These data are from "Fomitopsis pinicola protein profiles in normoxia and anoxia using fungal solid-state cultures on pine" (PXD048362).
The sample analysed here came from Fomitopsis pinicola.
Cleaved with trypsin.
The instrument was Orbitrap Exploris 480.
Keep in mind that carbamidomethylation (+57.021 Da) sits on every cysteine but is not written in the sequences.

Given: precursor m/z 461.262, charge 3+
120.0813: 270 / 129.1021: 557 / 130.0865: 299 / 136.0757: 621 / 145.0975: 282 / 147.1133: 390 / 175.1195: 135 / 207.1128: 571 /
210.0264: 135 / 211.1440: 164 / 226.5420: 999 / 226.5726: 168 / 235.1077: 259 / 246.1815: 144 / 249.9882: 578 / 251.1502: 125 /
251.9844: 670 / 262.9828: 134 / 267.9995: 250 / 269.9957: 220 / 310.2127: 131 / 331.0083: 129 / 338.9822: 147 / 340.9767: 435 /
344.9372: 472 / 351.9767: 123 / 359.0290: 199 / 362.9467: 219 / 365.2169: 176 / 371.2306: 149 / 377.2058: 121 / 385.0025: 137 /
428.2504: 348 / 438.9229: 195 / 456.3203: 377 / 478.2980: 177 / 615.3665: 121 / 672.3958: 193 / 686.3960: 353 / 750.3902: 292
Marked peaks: {"147.1133": "y1", "246.1815": "y2", "456.3203": "y4", "672.3958": "y6", "371.2306": "b3", "428.2504": "b4", "129.1021": "y1-18", "130.0865": "y1-17"}
Top hit: KELGPNASEPLVK
Confidence: very high
Modifications: none
Molecular formula: C61H104N16O20
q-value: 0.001
Protein: Glucose-6-phosphate isomerase (FOMPIDRAFT_1033695, S8F3E9)
Protein positions: 449-461
Measured neutral mass: 1380.764 Da
Order not shown by the fragments: K1-L3, P5-A7, S8-E9, P10-L11